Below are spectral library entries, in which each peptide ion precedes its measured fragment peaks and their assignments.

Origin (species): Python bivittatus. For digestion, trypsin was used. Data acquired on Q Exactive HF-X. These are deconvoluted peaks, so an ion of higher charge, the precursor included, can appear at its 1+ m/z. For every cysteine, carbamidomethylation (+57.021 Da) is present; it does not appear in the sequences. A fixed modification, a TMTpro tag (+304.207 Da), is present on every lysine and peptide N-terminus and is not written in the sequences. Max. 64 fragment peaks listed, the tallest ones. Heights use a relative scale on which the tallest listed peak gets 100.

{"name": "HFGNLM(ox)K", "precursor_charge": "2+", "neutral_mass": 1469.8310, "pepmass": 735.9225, "mz_values": [1251.72, 1406.84, 1315.72, 1470.84, 442.27, 965.57, 230.17, 414.28, 451.32, 305.21, 1233.70, 818.51, 760.41, 873.49, 589.34, 534.36, 1310.71, 323.23, 956.53, 845.49, 1177.68, 561.35, 1029.57, 1298.69, 1389.81, 646.36, 1102.63, 882.50, 388.29, 1336.76, 732.41, 647.44, 1953.98, 276.22, 110.07, 233.18, 1948.97, 1455.82, 175.12, 1241.68, 598.36, 761.48, 1787.89, 810.46, 1021.55, 348.26, 1020.53, 663.39, 248.19, 974.54, 1166.63, 694.92, 376.29, 173.15, 1017.54, 1228.67, 232.18, 1174.67, 711.44, 420.24, 640.37, 800.41, 930.50, 1152.65], "intensity_values": [100, 80, 30, 27, 24, 16, 15, 14, 14, 11, 11, 11, 11, 9, 9, 8, 8, 6, 6, 6, 6, 5, 5, 5, 5, 5, 4, 4, 4, 4, 4, 4, 4, 4, 3, 3, 3, 3, 3, 3, 2, 2, 2, 2, 2, 2, 2, 2, 2, 2, 2, 2, 2, 1, 1, 1, 1, 1, 1, 1, 1, 1, 1, 1], "ann": ["", "", "", "parent", "b1", "y6-CH4SO", "", "a1", "y1", "intact tag", "", "y5-CH4SO", "b4", "b5", "b2", "y2-CH4SO", "", "", "b6-CH4SO", "a5", "", "a2", "y6", "", "", "b3", "", "y5", "", "", "a4", "y3-CH4SO", "", "", "immonium H", "", "", "", "", "", "y2", "y4-CH4SO", "", "", "b6 13C", "", "b6", "", "", "", "", "", "", "", "", "", "", "", "y3", "", "", "", "", ""]}
How sure: 0.99

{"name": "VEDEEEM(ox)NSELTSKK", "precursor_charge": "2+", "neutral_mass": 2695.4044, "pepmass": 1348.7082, "mz_values": [2632.41, 2696.41, 2472.28, 2614.39, 648.35, 970.65, 2678.39, 404.28, 2475.29, 1071.70, 2536.28, 451.32, 1035.48, 1184.79, 906.44, 1404.81, 883.62, 777.40, 1985.07, 2539.29, 305.21, 233.18, 2454.26, 1514.90, 533.32, 1400.86, 376.29, 230.17, 2561.37, 2229.13, 1597.94, 2164.08, 1726.98, 2546.37, 2519.27, 1448.63, 1313.83, 2328.20, 1561.72, 1118.52, 232.18, 2100.10, 1232.55, 1512.63, 2182.10, 1625.72, 2293.14, 388.29, 2588.39, 1182.52, 2681.39, 2049.06, 1662.77, 1007.48, 2596.38, 2660.39, 1296.56, 2400.24, 2246.10, 210.16, 878.44, 2095.17, 1790.98, 1319.59], "intensity_values": [100, 55, 17, 16, 12, 11, 11, 10, 10, 10, 9, 8, 7, 7, 7, 6, 6, 5, 5, 5, 5, 5, 5, 5, 5, 4, 4, 4, 3, 3, 3, 3, 3, 3, 3, 3, 3, 3, 3, 2, 2, 2, 2, 2, 2, 2, 2, 2, 2, 2, 2, 2, 2, 2, 2, 1, 1, 1, 1, 1, 1, 1, 1, 1], "ann": ["", "parent", "", "", "b3", "y3", "", "b1", "", "y4", "", "y1", "b6", "y5", "b5", "", "y2", "b4", "y12-CH4SO", "", "intact tag", "", "", "y8", "b2", "y7", "a1", "", "", "y14-CH4SO", "y9-CH4SO", "y13", "y10-CH4SO", "", "", "b10-CH4SO", "y6", "", "b11-CH4SO", "b7-CH4SO", "", "y13-CH4SO", "b8-CH4SO", "b10", "b14-CH4SO", "b11", "y14", "", "", "b7", "", "y12", "b12-CH4SO", "a6", "", "", "b8", "", "b14", "", "a5", "", "y10", "b9-CH4SO"]}
How sure: 0.99